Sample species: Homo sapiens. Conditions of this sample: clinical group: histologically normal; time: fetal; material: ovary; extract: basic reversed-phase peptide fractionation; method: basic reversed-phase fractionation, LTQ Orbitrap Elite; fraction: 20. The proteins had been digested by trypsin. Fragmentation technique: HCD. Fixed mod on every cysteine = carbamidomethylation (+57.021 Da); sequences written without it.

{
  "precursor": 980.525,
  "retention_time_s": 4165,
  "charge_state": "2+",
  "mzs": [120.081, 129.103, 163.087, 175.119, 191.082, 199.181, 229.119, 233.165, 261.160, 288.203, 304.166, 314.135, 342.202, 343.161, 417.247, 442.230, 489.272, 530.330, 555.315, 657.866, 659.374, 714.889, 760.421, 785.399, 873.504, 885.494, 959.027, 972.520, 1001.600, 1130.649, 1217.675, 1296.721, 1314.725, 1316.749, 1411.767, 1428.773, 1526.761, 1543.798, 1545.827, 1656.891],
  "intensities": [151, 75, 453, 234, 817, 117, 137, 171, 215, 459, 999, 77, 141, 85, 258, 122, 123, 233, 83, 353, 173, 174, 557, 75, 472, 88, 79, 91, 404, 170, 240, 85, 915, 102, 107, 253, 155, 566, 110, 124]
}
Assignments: 175.119 is y1 +R, 288.203 is y2 +L, 530.330 is y4 +IE, 659.374 is y5 +E, 760.421 is y6 +T, 873.504 is y7 +I, 1001.600 is y8 +K, 1130.649 is y9 +E, 1217.675 is y10 +S, 1314.725 is y11 +P, 657.866 is y11(2+), 1428.773 is y12 +N, 714.889 is y12(2+), 1656.891 is y14 +ID, 885.494 is y15(2+) +L, 191.082 is b1 +(carb)-F, 304.166 is b2 +L, 417.247 is b3 +I, 1543.798 is b13, 1296.721 is y11-H2O, 163.087 is a1, 229.119 is int(ID), 314.135 is int(PSE), 342.202 is int(LID), 343.161 is int(IDN), 442.230 is int(PSEK), 555.315 is int(PSEKI), 120.081 is imm F
Best hit: (carb)-FLIDNPSEKITEIELR - 0.99
Mods: carbamylation on the N-terminus
Share of listed intensity explained: 86%
From protein: Cleavage and polyadenylation specificity factor subunit 2 (CPSF2, Q9P2I0)
Residues whose order the peaks leave open: none